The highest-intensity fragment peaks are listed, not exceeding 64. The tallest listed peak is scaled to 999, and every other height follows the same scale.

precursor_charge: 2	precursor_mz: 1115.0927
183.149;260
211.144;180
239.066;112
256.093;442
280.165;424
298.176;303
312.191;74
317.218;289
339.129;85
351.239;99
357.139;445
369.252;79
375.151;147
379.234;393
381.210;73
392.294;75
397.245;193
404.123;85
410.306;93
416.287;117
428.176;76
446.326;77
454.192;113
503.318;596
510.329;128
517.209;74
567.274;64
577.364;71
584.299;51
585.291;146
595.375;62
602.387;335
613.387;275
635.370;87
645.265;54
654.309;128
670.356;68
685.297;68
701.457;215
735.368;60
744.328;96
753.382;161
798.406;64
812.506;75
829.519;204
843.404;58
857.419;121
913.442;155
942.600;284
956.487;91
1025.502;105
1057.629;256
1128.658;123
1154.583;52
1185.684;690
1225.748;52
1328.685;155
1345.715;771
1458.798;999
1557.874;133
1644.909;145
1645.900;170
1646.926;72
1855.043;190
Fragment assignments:
317.218: y3 +GIK
416.287: y4 +V
503.318: y5 +S
602.387: y6 +V
701.457: y7 +V
829.519: y8 +Q
942.600: y9 +I
1057.629: y10 +D
1128.658: y11 +A
1185.684: y12 +G
1345.715: y13 +C[Carbamidomethyl]
1458.798: y14 +L
1557.874: y15 +V
1644.909: y16 +S
1855.043: y18 +PL
375.151: b3 +[Carbamidomethyl]-DTT
585.291: b5 +PL
1328.685: y13-NH3
256.093: b2-H2O
357.139: b3-H2O
454.192: b4-H2O
567.274: b5-H2O
654.309: b6-H2O
753.382: b7-H2O
183.149: int. PL-CO
211.144: int. PL
280.165: int. PLS-H2O
298.176: int. PLS
312.191: int. TPL
397.245: int. PLSV
404.123: int. C[Carbamidomethyl]GAD
510.329: int. PLSVL
670.356: int. PLSVLC[Carbamidomethyl]
1645.900: y16 M+1
Top hit: [Carbamidomethyl]-DTTPLSVLC[Carbamidomethyl]GADIQVVSVGIK
Estimated confidence: 65%
Next best: D[Carbamidomethyl]TTPLSVLC[Carbamidomethyl]GADIQVVSVGIK 5%
Measured neutral mass: 2228.171 Da

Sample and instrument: The sample was obtained from Mus musculus. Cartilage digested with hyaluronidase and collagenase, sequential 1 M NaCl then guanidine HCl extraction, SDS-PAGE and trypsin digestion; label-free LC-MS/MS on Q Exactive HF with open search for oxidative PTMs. Sample conditions: strain: C57BL/6; material: knee joint cartilage; health: osteoarthritis (anterior cruciate ligament transection). The protein sample was treated with trypsin for digestion. Instrument | Q Exactive HF.